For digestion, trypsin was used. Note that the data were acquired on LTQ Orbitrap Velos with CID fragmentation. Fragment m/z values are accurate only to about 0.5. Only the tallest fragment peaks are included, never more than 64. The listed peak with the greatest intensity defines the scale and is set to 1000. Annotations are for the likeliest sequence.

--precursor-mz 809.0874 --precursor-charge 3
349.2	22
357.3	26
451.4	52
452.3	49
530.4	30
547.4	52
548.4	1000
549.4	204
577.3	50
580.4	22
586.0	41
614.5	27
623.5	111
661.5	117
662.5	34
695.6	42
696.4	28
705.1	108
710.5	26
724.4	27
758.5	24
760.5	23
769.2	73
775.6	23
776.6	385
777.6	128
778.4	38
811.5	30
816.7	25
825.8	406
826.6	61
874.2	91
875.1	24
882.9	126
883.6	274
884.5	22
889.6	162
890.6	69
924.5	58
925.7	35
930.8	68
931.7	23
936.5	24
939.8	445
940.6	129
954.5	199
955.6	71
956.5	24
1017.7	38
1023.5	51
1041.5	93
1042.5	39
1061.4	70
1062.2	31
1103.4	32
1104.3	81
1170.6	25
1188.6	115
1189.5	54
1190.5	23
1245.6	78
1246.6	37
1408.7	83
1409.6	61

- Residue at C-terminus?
  Lysine, symbol K.

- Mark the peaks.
  451.4 [y_1] | 548.4 [y_2] | 661.5 [y_3] | 776.6 [y_4] | 889.6 [y_5] | 1017.7 [y_6] | 580.4 [b_2] | 954.5 [b_6] | 1041.5 [b_7] | 1188.6 [b_8] | 1245.6 [b_9] | 623.5 [b_9++] | 1408.7 [b_10] | 705.1 [b_10++] | 825.8 [b_12++] | 882.9 [b_13++] | 939.8 [b_14++] | 530.4 [y_2-H2O] | 758.5 [y_4-H2O] | 936.5 [b_6-H2O] | 1023.5 [b_7-H2O] | 1170.6 [b_8-H2O] | 874.2 [b_13-H2O++] | 549.4 [y_2 isotope] | 662.5 [y_3 isotope] | 777.6 [y_4 isotope] | 890.6 [y_5 isotope] | 955.6 [b_6 isotope] | 1042.5 [b_7 isotope] | 1189.5 [b_8 isotope] | 1246.6 [b_9 isotope] | 1409.6 [b_10 isotope]

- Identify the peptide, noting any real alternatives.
  (itraq8)-M(ox)QDTSASFGYQLDLPK(itraq8), confident

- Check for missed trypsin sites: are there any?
  None.

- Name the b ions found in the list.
  b2, b6, b7, b8, b9, b10, b12, b13 and b14.

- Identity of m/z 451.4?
  The signal at m/z 451.4 is annotated y_1: the last residue (K), charge 1+.

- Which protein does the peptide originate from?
  Mitochondrial import receptor subunit TOM40 homolog (Tomm40, Q75Q40, Rattus norvegicus), residues 294 to 309.